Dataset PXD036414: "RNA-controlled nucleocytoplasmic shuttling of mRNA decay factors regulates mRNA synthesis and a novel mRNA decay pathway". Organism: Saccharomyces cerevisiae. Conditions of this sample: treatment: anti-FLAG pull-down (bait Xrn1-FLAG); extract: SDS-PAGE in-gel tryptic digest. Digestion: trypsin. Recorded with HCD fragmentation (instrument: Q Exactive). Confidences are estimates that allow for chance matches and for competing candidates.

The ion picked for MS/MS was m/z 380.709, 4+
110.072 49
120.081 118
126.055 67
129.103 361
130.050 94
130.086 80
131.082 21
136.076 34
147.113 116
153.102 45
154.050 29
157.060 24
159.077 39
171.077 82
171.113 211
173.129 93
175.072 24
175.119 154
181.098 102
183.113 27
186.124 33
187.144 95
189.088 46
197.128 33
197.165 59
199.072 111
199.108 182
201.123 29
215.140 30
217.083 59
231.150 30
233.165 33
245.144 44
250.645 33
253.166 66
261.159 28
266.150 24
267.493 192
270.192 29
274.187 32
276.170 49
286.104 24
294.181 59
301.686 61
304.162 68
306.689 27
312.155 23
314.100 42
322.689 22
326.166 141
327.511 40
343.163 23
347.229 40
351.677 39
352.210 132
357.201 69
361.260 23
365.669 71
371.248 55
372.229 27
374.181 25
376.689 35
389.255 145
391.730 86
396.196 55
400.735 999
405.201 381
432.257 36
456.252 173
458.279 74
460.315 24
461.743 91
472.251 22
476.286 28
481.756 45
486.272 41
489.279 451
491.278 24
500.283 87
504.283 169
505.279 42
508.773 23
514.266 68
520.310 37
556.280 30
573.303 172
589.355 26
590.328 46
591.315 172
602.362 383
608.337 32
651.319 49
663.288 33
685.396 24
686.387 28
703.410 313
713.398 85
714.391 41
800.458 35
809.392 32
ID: KFLDSEPTIGKER 99%
Modifications: none; Formula: C67H110N18O22; Theoretical neutral mass: 1518.8042 Da; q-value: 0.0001; Protein match: 5'-3' exoribonuclease 1 (XRN1, P22147); Location: 959-971; Observed mass: 1518.807 Da
Assignments:
120.081,imm F
171.113,internal-IG
175.119,y1
181.098,internal-PT-H2O
186.124,b3-H2O^2
187.144,internal-TI-CO
189.088,internal-SE-CO
197.128,internal-TI-H2O
199.072,internal-SE-H2O
199.108,internal-PT
215.140,internal-TI
217.083,internal-SE
233.165,internal-FL-CO
245.144,y4^2
261.159,internal-FL
267.493,y7^3
276.170,b2
301.686,y5^2
304.162,y2
351.677,b6-H2O^2
352.210,y6^2
361.260,a3
371.248,b3-H2O
372.229,b3-NH3
389.255,b3
391.730,y7-H2O^2
400.735,y7^2
432.257,y3
456.252,y8-H2O^2
472.251,y4-NH3
476.286,a4
486.272,b4-H2O
489.279,y4
504.283,b4
508.773,y9^2
573.303,b5-H2O
591.315,b5
602.362,y5
685.396,y6-H2O
686.387,y6-NH3
703.410,y6
800.458,y7